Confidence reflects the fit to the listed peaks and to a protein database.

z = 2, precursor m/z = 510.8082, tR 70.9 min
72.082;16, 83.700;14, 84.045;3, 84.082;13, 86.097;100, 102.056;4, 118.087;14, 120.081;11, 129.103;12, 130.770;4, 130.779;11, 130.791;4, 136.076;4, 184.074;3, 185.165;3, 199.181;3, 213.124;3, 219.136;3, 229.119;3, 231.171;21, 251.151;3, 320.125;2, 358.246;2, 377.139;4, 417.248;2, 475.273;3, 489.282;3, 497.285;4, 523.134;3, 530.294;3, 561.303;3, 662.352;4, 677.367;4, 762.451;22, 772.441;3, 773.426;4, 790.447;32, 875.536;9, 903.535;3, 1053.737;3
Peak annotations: 118.087 y1 +V; 231.171 y2 +L; 358.246 b3 +KTK; 530.294 b5 +GD; 677.367 b6 +F; 790.447 b7 +I; 903.535 b8 +L; 213.124 b2-NH3; 772.441 b7-H2O; 773.426 b7-NH3; 762.451 a7; 875.536 a8; 320.125 internal GDF; 72.082 immonium V; 84.082 immonium K-NH3; 86.097 immonium L/I; 120.081 immonium F
Best hit: KTKGDFILV, probability 99%
Formula: C48H81N11O13
Protein's organism: Homo sapiens
Measured neutral mass: 1019.602 Da

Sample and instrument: Source species: Homo sapiens. About 98 million thawed leukemic blasts were snap-frozen. MHC class I peptides were immunopurified and analysed by label-free LC-MS/MS on a Q Exactive HF, mostly in two technical replicates per sample. The sample: material: leukemic blasts; clinical group: acute myeloid leukemia; extract: MHC class I peptides. Proteolytic digestion was not part of the sample preparation. Tandem mass spectra were obtained on Q Exactive HF.